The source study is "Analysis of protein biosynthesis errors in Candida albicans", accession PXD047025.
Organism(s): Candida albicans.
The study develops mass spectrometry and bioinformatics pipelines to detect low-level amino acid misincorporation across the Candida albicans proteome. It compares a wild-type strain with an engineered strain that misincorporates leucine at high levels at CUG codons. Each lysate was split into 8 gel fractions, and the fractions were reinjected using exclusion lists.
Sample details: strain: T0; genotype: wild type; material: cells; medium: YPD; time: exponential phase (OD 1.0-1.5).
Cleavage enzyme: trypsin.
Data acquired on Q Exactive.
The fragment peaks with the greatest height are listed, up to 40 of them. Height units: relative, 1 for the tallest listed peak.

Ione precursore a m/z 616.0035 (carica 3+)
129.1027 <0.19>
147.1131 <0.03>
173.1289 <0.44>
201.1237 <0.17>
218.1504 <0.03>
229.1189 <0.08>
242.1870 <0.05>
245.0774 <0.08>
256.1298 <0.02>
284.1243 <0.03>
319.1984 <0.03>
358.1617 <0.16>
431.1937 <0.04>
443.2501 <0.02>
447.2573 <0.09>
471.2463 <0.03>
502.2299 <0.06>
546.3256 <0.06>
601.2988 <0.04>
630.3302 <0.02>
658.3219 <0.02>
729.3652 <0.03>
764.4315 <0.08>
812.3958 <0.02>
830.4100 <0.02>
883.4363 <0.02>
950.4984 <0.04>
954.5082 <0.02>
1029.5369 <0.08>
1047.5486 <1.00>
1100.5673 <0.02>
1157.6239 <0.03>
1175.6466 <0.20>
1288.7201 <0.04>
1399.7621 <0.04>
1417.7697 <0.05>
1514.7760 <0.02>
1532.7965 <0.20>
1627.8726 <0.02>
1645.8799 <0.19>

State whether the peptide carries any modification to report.
Yes (carbamidomethylation on E9).

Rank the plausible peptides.
SLLDELKPE(+57.02)FAVGATAK
Certainty: high
Other possibilities: nothing close

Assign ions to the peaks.
y10 (1047.5486); a2 (173.1289); y14 (1532.7965); y11 (1175.6466); y1-H2O (129.1027); y15 (1645.8799); b2 (201.1237); int LDE (358.1617); y5 (447.2573); int DE (245.0774); y8 (764.4315); y10-H2O (1029.5369); int LD (229.1189); int PE(+57.02)FA (502.2299); y6 (546.3256); y13 (1417.7697); int LK (242.1870); int PE(+57.02)FAV (601.2988); int PE(+57.02)F (431.1937); y9 (950.4984); y12 (1288.7201); int PE(+57.02) (284.1243); y3 (319.1984); int LLDE (471.2463); y11-H2O (1157.6239); y2 (218.1504); y1 (147.1131); y14-H2O (1514.7760); int PE(+57.02)-CO (256.1298); int PE(+57.02)FAVG (658.3219); y15-H2O (1627.8726)